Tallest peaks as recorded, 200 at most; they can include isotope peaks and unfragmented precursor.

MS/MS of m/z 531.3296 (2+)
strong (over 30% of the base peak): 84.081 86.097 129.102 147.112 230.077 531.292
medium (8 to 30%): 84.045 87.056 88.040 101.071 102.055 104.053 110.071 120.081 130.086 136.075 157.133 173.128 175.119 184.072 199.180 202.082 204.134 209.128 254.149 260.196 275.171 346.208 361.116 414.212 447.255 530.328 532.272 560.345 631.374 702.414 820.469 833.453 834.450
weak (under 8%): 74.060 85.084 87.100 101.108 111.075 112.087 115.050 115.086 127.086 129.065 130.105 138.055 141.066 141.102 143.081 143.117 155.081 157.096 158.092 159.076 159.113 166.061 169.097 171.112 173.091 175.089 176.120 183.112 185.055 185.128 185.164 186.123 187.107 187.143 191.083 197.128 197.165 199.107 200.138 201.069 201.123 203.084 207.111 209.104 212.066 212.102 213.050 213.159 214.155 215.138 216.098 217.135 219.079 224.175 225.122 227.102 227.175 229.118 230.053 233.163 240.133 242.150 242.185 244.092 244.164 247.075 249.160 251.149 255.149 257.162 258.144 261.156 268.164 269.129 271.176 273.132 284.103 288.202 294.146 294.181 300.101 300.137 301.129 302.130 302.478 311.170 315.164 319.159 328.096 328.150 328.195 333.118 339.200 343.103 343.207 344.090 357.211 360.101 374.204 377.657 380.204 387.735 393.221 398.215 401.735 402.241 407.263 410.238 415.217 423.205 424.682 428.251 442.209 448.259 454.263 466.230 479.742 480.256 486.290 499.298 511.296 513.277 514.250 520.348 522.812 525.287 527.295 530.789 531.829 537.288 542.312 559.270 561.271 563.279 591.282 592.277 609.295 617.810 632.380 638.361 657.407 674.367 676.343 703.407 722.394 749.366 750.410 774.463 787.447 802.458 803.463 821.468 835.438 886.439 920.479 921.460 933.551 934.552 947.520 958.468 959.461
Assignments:
84.081,immonium K-NH3
85.084,immonium K-NH3+i
86.097,immonium L/I
87.100,immonium L/I+i
101.108,a_1
110.071,immonium H
111.075,immonium H+i
120.081,immonium F
129.102,y_1-H2O
130.086,y_1-NH3
130.105,y_1-H2O+i
136.075,immonium Y
147.112,y_1
224.175,b_2-H2O
242.185,b_2
260.196,y_2
328.195,b_5^2
393.221,b_6-NH3^2
398.215,internal HLF
401.735,b_6^2
407.263,y_3
414.212,internal LYH
415.217,internal LYH+i
520.348,y_4
522.812,p-NH3^2
527.295,internal LYHL
542.312,b_4
638.361,b_5-NH3
657.407,y_5
774.463,a_6
802.458,b_6
803.463,b_6+i
820.469,y_6
821.468,y_6+i
933.551,y_7
934.552,y_7+i
Candidate: KLYHLFLK
Assignment confidence: almost certain
Modifications: none
Error: +1.2 ppm
Matched intensity: 38%
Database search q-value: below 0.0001
From protein: Succinate--CoA ligase [GDP-forming] subunit beta, mitochondrial (Suclg2, A0A8I6AHY6)
Taxon: Rattus norvegicus
Neutral mass: 1060.645 Da
Further peaks fit a co-eluting peptide: NDMAALTAAGK (2+, m/z 531.77): y_2 204.134, b_2 230.077, y_3 275.171, y_4 346.208, b_3 361.116, y_5 447.255, y_7 631.374, y_8 702.414, y_9 833.453

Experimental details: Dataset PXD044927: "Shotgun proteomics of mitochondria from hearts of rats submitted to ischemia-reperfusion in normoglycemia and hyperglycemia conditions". The material is from Rattus norvegicus. The sample: material: cardiac mitochondria; treatment: ex vivo ischemia-reperfusion; medium: hyperglycemic Krebs-Henseleit buffer. The peptides result from digestion with trypsin. Measured on Q Exactive HF.